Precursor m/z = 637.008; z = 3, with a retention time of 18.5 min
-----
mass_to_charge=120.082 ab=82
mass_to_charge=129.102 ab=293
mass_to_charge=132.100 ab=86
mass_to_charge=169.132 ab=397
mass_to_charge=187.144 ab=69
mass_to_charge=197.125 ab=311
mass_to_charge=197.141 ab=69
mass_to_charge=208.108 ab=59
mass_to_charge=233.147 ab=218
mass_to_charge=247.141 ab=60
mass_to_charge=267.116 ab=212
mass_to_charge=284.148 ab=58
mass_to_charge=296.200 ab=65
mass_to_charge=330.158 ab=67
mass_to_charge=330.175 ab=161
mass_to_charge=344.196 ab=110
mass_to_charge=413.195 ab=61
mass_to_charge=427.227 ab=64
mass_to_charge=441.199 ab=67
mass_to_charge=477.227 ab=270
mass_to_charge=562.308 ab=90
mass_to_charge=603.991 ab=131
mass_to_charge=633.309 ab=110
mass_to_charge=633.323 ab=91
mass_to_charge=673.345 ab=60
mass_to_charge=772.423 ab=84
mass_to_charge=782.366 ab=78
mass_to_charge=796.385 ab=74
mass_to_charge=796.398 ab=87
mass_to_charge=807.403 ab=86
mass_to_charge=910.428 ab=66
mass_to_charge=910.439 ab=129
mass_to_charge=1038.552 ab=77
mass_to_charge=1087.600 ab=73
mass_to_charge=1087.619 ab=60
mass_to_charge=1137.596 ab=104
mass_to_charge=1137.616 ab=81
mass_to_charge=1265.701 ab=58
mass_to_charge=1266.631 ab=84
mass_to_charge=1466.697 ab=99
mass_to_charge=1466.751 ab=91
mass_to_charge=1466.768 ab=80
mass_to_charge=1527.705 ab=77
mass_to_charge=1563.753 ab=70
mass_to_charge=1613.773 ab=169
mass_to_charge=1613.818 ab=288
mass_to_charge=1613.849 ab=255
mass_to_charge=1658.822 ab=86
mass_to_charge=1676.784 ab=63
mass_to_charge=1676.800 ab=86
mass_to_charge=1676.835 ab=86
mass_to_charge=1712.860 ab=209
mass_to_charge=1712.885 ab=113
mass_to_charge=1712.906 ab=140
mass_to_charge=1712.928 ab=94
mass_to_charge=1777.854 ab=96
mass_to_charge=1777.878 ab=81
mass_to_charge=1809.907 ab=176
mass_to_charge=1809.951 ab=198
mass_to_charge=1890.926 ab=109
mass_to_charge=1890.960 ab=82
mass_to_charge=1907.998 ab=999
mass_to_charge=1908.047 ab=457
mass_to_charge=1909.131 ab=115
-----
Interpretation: VPVFTVEVKNYGVKNSE (confidence 99%)
Modifications: none
Calculated monoisotopic mass: 1907.9993 Da
Matched intensity: 31%
Cleavages seen: 10 of 16
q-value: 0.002
Source protein: Interferon gamma receptor 1 (IFNGR1, P15260)
Position in protein: 56-72
Observed mass: 1908.002 Da
Matched peaks:
Imm-F	120.082
a2	169.132
b2	197.125
b3	296.200
internal KNS	330.175
internal PVF	344.196
y4	477.227
y6	633.323
b7	772.423
y7	796.385
y14²⁺	807.403
y8	910.428
y10	1137.596
y11	1266.631
y13	1466.751
y14	1613.818
y15	1712.885
y16	1809.951

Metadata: Species sampled: Homo sapiens. Which protease was used? None; the peptides were measured undigested. Instrument of acquisition: TripleTOF 5600.